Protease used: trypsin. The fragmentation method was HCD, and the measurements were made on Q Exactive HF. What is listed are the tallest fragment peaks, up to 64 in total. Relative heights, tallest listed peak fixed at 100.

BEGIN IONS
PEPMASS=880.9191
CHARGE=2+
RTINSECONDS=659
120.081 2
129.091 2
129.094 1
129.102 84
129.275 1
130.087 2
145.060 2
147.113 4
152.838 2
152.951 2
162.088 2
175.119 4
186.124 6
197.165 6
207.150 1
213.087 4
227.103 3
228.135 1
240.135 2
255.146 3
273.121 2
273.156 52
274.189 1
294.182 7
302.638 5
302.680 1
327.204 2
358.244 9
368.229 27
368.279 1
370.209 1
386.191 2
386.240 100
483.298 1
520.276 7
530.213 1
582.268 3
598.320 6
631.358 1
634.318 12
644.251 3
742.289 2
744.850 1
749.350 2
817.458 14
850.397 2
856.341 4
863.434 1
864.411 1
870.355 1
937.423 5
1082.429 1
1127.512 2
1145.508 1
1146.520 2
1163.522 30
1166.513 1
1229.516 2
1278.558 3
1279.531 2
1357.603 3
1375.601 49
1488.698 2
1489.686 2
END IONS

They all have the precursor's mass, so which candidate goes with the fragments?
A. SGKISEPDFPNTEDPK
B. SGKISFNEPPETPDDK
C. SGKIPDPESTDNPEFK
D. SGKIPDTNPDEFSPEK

SGKIPDPESTDNPEFK, option C. b and y ions that find a matching peak: 7 for A, 8 for B, 19 for C and 12 for D.

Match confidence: 0.99
Identified fragments: 120.081 Imm-F, 129.102 y1-H2O, 130.087 y1-NH3, 145.060 b2, 147.113 y1, 186.124 internal-GK, 213.087 internal-PD, 227.103 internal-PE, 255.146 b3-H2O, 273.156 b3, 294.182 y2, 358.244 a4, 368.229 b4-H2O, 386.240 b4, 483.298 b5, 520.276 y4, 530.213 internal-PESTD, 582.268 y10^2, 598.320 b6, 634.318 y5, 644.251 internal-PESTDN, 744.850 y13^2, 749.350 y6, 850.397 y7, 937.423 y8, 1127.512 b11, 1145.508 y10-H2O, 1146.520 y10-H2O 13C, 1163.522 y10, 1278.558 y11, 1357.603 y12-H2O, 1375.601 y12, 1488.698 y13